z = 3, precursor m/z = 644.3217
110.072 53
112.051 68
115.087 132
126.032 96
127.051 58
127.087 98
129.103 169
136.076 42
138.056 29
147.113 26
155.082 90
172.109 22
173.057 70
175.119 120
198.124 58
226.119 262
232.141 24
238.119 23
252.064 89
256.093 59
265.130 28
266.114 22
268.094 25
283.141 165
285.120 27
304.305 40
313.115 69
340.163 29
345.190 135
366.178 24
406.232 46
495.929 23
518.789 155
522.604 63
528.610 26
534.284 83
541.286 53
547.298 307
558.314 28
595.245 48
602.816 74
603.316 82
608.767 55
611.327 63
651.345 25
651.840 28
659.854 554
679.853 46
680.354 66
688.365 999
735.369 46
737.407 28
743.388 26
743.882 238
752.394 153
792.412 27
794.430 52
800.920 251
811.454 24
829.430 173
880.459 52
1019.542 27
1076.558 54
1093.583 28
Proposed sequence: GDTGPQGPQGPQGPVGRP[+15.9949]GR 90%
Modified residues: oxidation on P18; Molecular formula: C79H127N29O28; Calculated monoisotopic mass: 1929.9405 Da; Precursor error: +1.4 ppm; Backbone bonds with an ion: 14 of 19; Protein match: Fibrillar collagen NC1 domain-containing protein (A0A913YIW6); Residues: 388-407; Organism: Exaiptasia diaphana
Labelled peaks: 688.365 y14^2+ | 659.854 y13^2+ | 547.298 y11^2+ | 226.119 int. PQ | 800.920 y16^2+ | 743.882 y15-NH3^2+ | 829.430 y17^2+ | 283.141 int. GPQ | 518.789 y10^2+ | 752.394 y15^2+ | 345.190 y3 | 175.119 y1 | 127.087 int. GP-CO | 155.082 int. GP | 603.316 y12-NH3^2+ isotope | 602.816 y12-NH3^2+ | 173.057 b2 | 313.115 b4-H2O | 680.354 y14-NH3^2+ isotope | 611.327 y12^2+ | 256.093 b3-H2O | 198.124 int. PQ-CO | 1076.558 y11-NH3 | 541.286 y5-NH3 | 794.430 y8-NH3 | 595.245 b7-H2O | 679.853 y14-NH3^2+ | 406.232 y8^2+ | 340.163 int. GPQG | 1093.583 y11 | 651.840 y13-NH3^2+ isotope | 558.314 y5 | 737.407 y7-NH3 | 792.412 y16-NH3^2+ | 1019.542 y10-NH3 | 651.345 y13-NH3^2+ | 811.454 y8 | 232.141 y2

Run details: Organism(s): Exaiptasia diaphana. Phosphoproteomics of the sea anemone Aiptasia comparing aposymbiotic (symbiont-free) and symbiotic anemones. Sample conditions: material: whole anemones; extract: TiO2 phosphopeptide enrichment after high pH fractionation. Protease for the digest: trypsin. Dissociation method: HCD.